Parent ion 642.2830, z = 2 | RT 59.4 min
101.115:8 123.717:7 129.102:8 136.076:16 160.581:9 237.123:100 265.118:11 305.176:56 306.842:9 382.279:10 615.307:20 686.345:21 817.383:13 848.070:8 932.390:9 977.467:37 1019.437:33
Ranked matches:
#1 TYSDMAGPENAK (prob. 90%)
Modifications: none
Elemental formula: C53H82N14O21S
Intensity explained: 59%
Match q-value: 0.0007
Measured neutral mass: 1282.551 Da
Residues the ladder does not order: T1-Y2, S3-D4, G7-K12
Peaks accounted for: 615.307 y6 | 686.345 y7 +A | 817.383 y8 +M | 1019.437 y10 +SD | 265.118 b2 +TY | 129.102 y1-H2O | 237.123 a2 | 136.076 imm(Y)

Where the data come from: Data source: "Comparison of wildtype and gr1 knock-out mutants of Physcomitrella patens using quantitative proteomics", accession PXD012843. The sample was sourced from Physcomitrium patens. Conditions of this sample: material: protonema; treatment: high light; time: 1 h; mixed genotypes: wild type background (plastid roGFP2 sensor line) and gr1 knockout. Digestion protease: trypsin. Precursors were fragmented using HCD; instrument: Q Exactive.